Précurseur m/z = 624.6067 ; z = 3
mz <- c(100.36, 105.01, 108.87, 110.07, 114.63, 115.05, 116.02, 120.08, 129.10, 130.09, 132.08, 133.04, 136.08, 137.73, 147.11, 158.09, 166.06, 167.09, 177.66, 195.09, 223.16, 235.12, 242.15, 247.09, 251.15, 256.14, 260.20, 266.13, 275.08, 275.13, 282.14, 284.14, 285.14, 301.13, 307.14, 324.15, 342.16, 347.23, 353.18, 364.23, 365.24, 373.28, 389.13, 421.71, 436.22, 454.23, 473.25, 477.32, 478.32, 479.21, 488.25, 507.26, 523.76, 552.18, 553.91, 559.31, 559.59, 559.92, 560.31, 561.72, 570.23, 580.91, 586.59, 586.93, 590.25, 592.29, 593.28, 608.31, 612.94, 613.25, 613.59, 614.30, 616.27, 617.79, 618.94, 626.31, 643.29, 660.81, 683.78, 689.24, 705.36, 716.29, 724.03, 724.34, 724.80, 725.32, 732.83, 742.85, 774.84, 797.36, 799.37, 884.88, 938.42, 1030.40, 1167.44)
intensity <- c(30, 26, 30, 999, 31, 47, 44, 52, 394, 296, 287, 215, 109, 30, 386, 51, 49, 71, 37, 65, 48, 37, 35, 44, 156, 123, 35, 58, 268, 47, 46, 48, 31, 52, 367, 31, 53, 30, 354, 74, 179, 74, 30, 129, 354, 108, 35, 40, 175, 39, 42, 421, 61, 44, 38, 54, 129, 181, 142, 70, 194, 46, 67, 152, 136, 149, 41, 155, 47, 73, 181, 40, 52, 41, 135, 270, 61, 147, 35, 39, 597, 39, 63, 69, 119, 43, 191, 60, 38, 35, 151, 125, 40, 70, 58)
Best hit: NC[Carbamidomethyl]NYHHGFHPTTVC[Carbamidomethyl]K
Chance of being right: 99%
Modified residues: carbamidomethylation on C2 and carbamidomethylation on C14 | Elemental formula: C80H114N26O23S2 | Bond coverage: 12 of 14 | From protein: Mothers against decapentaplegic homolog 1 (SMAD1, Q15797) | Species: Homo sapiens | Observed mass: 1870.798 Da | Order not fixed by the main ion series: G7-F8, T12-V13
Fragment annotation:
ion	m/z
imm. H	110.07
imm. F	120.08
y1-H2O	129.10
y1-NH3	130.09
imm. C(cam)	133.04
imm. Y	136.08
y1	147.11
internal HG-CO	167.09
internal HG	195.09
internal HP	235.12
a2	247.09
b2	275.08
internal HH	275.13
internal YH	301.13
y2	307.14
internal HGF	342.16
y6++	353.18
b3	389.13
y7++	421.71
internal HHGF	479.21
y4	507.26
y9++	523.76
b4	552.18
y14+++	586.59
y10++	592.29
y5	608.31
parent-NH3+++	618.94
y11++	660.81
b5	689.24
y6	705.36
b12-H2O++	724.80
y13++	799.37
b8	1030.40
b9	1167.44

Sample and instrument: Source organism: Homo sapiens. Sample conditions: material: cells; extract: HLA class I bound peptides (immunoprecipitation); fraction: SCX fraction 3. For these spectra the fragmentation method was HCD.